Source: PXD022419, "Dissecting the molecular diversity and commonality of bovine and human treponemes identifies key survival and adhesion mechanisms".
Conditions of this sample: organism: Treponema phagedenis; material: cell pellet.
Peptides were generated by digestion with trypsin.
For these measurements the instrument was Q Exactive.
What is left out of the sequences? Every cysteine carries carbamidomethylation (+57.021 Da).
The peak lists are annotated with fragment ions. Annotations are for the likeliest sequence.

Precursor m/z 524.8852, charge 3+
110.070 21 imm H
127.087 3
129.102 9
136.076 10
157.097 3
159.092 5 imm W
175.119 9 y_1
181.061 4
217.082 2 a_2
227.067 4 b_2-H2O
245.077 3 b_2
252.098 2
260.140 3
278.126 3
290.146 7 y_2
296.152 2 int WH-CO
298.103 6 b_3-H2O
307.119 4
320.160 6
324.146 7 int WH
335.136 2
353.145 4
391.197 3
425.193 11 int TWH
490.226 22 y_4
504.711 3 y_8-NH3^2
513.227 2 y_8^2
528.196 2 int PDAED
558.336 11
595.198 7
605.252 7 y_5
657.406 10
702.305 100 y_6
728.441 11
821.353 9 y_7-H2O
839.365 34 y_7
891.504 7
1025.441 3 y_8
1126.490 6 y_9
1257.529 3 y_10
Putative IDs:
1. EDAMTWHPDAEDR | secure, 99%
Mods: none | Calculated mass: 1571.6311 Da | Matched intensity: 72% | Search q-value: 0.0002